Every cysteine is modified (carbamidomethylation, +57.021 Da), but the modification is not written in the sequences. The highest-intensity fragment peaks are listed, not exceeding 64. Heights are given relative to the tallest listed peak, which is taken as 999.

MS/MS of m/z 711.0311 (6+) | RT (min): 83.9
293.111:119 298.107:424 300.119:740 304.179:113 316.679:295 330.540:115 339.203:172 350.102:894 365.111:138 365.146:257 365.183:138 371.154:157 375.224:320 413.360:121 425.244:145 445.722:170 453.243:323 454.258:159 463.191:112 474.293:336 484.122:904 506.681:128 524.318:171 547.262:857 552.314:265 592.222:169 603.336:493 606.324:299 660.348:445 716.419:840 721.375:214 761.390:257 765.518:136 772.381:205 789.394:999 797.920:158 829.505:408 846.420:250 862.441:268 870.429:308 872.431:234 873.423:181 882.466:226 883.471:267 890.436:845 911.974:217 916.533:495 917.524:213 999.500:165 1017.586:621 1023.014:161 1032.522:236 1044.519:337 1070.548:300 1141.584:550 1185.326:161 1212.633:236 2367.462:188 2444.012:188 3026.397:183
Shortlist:
1. FRQDIETPGLANVAATVMNLHGFVAPSDYETSLIEVVEK: 90%
Elemental formula: C190H298N48O61S | Calculated mass: 4260.1413 Da | Share of listed intensity explained: 55% | Bond coverage: 14 of 38 | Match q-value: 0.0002 | Order not shown by the fragments: F1-R2, Q3-D4, P8-G9, L10-V13, A14-E30, V37-K39
Marked peaks:
293.111 119 internal YE
298.107 424 ?
300.119 740 internal PSD
304.179 113 b(2)
316.679 295 ?
330.540 115 ?
339.203 172 internal PGLA
350.102 894 ?
365.111 138 ?
365.146 257 ?
365.183 138 ?
371.154 157 internal APSD
375.224 320 y(3)
413.360 121 ?
425.244 145 ?
445.722 170 b(7)++
453.243 323 internal PGLAN
454.258 159 ?
463.191 112 ?
474.293 336 y(4)
484.122 904 ?
506.681 128 ?
524.318 171 ?
547.262 857 b(4)
552.314 265 internal PGLANV
592.222 169 internal PSDYE
603.336 493 y(5)
606.324 299 ?
660.348 445 b(5)
716.419 840 y(6)
721.375 214 b(13)++
761.390 257 a(6)
765.518 136 ?
772.381 205 ?
789.394 999 b(6)
797.920 158 ?
829.505 408 y(7)
846.420 250 ?
862.441 268 a(7)
870.429 308 ?
872.431 234 b(7)-H2O
873.423 181 ?
882.466 226 ?
883.471 267 b(17)-H2O++
890.436 845 b(7)
911.974 217 ?
916.533 495 y(8)
917.524 213 ?
999.500 165 ?
1017.586 621 y(9)
1023.014 161 ?
1032.522 236 ?
1044.519 337 b(9)
1070.548 300 ?
1141.584 550 ?
1185.326 161 ?
1212.633 236 ?
2367.462 188 ?
2444.012 188 ?
3026.397 183 ?

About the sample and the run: Sample source (organism): Arabidopsis thaliana. Conditions of this sample: strain: Col-0; material: seedlings; time: 2 weeks old. Digested with trypsin. The fragmentation method was HCD, and the measurements were made on Q Exactive.